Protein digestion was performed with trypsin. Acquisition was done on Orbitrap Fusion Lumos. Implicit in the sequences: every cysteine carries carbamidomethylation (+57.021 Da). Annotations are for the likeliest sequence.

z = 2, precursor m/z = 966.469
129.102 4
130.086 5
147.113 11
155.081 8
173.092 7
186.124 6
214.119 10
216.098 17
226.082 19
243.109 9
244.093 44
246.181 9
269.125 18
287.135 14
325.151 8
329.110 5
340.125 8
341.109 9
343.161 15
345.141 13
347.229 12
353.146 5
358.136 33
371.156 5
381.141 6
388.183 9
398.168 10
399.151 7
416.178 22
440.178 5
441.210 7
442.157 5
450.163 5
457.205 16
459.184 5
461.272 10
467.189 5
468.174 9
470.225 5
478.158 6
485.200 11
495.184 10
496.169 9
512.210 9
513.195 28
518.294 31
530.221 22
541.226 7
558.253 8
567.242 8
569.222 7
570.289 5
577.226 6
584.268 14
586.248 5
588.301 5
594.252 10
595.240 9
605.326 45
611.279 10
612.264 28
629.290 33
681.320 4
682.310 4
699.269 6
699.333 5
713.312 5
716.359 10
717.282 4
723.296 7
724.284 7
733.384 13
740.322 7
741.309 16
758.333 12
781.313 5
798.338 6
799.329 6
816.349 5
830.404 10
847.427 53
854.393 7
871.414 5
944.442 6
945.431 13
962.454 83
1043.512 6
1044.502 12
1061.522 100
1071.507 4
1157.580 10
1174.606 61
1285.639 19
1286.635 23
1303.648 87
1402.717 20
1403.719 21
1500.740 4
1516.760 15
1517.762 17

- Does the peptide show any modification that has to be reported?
  No, none to report.

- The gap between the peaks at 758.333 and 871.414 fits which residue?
  The step is 113.081; leucine or isoleucine (L/I) has residue mass 113.084 and matches it.

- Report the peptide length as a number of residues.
  Peptide length = 18 residues.

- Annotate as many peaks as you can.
  m/z 147.113: y1 +K
m/z 246.181: y2 +V
m/z 347.229: y3 +T
m/z 461.272: y4 +N
m/z 518.294: y5 +G
m/z 605.326: y6 +S
m/z 733.384: y7 +Q
m/z 847.427: y8 +N
m/z 962.454: y9 +D
m/z 1061.522: y10 +V
m/z 1174.606: y11 +I
m/z 1303.648: y12 +E
m/z 1402.717: y13 +V
m/z 1516.760: y14 +N
m/z 173.092: b2 +AT
m/z 287.135: b3 +N
m/z 416.178: b4 +E
m/z 530.221: b5 +N
m/z 629.290: b6 +V
m/z 758.333: b7 +E
m/z 871.414: b8 +I
m/z 129.102: y1-H2O
m/z 130.086: y1-NH3
m/z 588.301: y6-NH3
m/z 716.359: y7-NH3
m/z 830.404: y8-NH3
m/z 944.442: y9-H2O
m/z 945.431: y9-NH3
m/z 1043.512: y10-H2O
m/z 1044.502: y10-NH3
m/z 1157.580: y11-NH3
m/z 1285.639: y12-H2O
m/z 155.081: b2-H2O
m/z 269.125: b3-H2O
m/z 398.168: b4-H2O
m/z 399.151: b4-NH3
m/z 512.210: b5-H2O
m/z 513.195: b5-NH3
m/z 611.279: b6-H2O
m/z 612.264: b6-NH3
m/z 740.322: b7-H2O
m/z 741.309: b7-NH3
m/z 854.393: b8-NH3
m/z 388.183: a4
m/z 186.124: internal-NV-CO
m/z 214.119: internal-NV
m/z 216.098: internal-TN
m/z 226.082: internal-NE-H2O
m/z 243.109: internal-NQ
m/z 244.093: internal-NE
m/z 325.151: internal-ENV-H2O
m/z 340.125: internal-NEN-H2O
m/z 343.161: internal-ENV
m/z 345.141: internal-TNE
m/z 358.136: internal-NEN
m/z 457.205: internal-NENV
m/z 459.184: internal-TNEN
m/z 1286.635: y12-H2O iso1
m/z 1403.719: y13 iso1
m/z 1517.762: y14 iso1

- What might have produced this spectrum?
  ATNENVEIVDNQSGNTVK, confident, 99%

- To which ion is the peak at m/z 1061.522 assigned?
  Peak m/z 1061.522 -> y10: the last 10 residues (VDNQSGNTVK), charge 1+.

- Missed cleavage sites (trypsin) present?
  No, none.

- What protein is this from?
  DUF4876 domain-containing protein (CUC04_01075, A0A2G9IEX5), residues 113 to 130 (other genes whose proteins hold it: 3).